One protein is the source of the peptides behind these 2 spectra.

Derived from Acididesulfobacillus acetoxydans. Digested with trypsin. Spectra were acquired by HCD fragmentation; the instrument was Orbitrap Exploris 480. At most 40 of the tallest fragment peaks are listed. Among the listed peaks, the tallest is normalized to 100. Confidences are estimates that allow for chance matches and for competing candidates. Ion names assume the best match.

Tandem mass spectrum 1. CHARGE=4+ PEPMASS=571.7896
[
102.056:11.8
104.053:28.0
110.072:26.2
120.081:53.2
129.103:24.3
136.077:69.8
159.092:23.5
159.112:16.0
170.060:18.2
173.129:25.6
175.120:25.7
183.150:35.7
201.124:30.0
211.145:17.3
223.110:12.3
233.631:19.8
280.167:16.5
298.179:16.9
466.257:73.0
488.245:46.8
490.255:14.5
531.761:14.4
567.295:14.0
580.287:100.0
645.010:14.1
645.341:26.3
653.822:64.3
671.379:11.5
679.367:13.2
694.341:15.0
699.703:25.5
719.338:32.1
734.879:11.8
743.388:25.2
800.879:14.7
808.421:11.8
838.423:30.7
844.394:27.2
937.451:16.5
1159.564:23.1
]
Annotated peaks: 175.120 = y1 +R, 466.257 = y4 +PGH, 233.631 = y4 2+, 838.423 = y8, 488.245 = y9 2+ +H, 531.761 = y10 2+ +S, 1159.564 = y11 +P, 580.287 = y11 2+, 653.822 = y12 2+ +F, 719.338 = y13 2+ +M, 800.879 = y14 2+ +Y, 844.394 = y15 2+ +S, 937.451 = y17 2+ +SV, 201.124 = b2 +LS, 298.179 = b3 +P, 280.167 = b3-H2O, 173.129 = a2, 183.150 = PL-CO internal, 211.145 = PL internal, 102.056 = Imm-E, 104.053 = Imm-M, 110.072 = Imm-H, 120.081 = Imm-F, 136.077 = Imm-Y
Interpretation: LSPLSVSYMFPSHGSVEPGHR (99%)

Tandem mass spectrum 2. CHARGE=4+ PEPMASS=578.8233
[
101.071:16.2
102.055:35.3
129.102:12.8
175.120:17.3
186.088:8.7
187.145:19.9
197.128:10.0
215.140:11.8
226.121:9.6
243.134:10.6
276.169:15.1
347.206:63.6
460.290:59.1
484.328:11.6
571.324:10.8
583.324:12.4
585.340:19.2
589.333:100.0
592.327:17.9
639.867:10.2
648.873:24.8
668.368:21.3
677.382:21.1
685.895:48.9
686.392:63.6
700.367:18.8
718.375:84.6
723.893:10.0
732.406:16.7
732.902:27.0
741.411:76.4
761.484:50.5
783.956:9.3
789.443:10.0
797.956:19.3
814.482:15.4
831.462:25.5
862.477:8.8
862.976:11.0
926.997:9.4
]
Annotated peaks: 175.120 = y1 +R, 276.169 = y2 +T, 347.206 = y3 +A, 460.290 = y4 +I, 589.333 = y5 +E, 718.375 = y6 +E, 831.462 = y7 +L, 585.340 = b5, 686.392 = b6 +T, 814.482 = b7 +K, 592.327 = b11 2+, 648.873 = b12 2+ +L, 677.382 = b13 2+ +G, 741.411 = b14 2+ +Q, 797.956 = b15 2+ +L, 862.477 = b16 2+ +E, 926.997 = b17 2+ +E, 571.324 = y5-H2O, 700.367 = y6-H2O, 583.324 = b11-H2O 2+, 639.867 = b12-H2O 2+, 732.406 = b14-H2O 2+, 732.902 = b14-NH3 2+, 789.443 = b15-NH3 2+, 186.088 = QG internal, 187.145 = LT-CO internal, 197.128 = LT-H2O internal, 215.140 = LT internal, 226.121 = PQ internal, 243.134 = LE internal, 101.071 = Imm-Q, 102.055 = Imm-E, 862.976 = b16 2+ isotope
Interpretation: RLDSLTKPQGSLGQLEEIATR (99%)

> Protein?
Nicotinate-nucleotide--dimethylbenzimidazole phosphoribosyltransferase (cobT, A0A8S0XBY8).

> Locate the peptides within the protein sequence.
RLDSLTKPQGSLGQLEEIATR (36-56), LSPLSVSYMFPSHGSVEPGHR (288-308).

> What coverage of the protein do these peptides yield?
42 of 362 amino acid residues (12%).